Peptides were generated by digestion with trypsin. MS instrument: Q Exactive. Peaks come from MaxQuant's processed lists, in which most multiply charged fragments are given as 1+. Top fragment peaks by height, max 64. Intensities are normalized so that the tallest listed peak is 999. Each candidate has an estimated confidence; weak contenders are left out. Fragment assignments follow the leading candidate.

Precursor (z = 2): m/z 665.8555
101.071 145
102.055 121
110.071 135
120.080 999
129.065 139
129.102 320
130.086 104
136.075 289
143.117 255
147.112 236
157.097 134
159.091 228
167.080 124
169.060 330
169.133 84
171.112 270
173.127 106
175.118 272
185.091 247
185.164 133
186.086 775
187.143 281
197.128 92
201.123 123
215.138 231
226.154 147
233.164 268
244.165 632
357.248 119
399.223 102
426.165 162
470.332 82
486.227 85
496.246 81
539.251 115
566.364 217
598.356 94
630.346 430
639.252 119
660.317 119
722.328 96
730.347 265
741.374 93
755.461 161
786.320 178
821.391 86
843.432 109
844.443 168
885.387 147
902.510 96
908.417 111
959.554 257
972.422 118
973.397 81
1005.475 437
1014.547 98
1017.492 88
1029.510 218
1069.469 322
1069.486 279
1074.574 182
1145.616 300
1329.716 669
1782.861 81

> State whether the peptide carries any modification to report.
No, none.

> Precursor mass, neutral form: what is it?
In daltons, 1329.696, from (m/z − 1.00728) × 2.

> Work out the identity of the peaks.
101.071 -> imm Q, 120.080 -> imm F, 129.102 -> y1-H2O, 130.086 -> y1-NH3, 147.112 -> y1, 169.060 -> b2-NH3, 186.086 -> b2, 226.154 -> y2-H2O, 244.165 -> y2, 357.248 -> y3, 399.223 -> int GLDI, 470.332 -> y4, 755.461 -> y7, 959.554 -> y9, 1074.574 -> y10, 1145.616 -> y11

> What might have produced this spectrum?
1. GQADGFGLDILPK: high, 99%

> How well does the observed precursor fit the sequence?
The mass error is +2.7 ppm, as the calculated m/z is 665.8537.

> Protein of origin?
Formin-2 (FMN2, Q9NZ56), residues 1509 to 1521.

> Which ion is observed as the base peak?
The annotation at m/z 120.080 is imm F, which stands for the immonium ion of phenylalanine.

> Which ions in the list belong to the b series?
b2.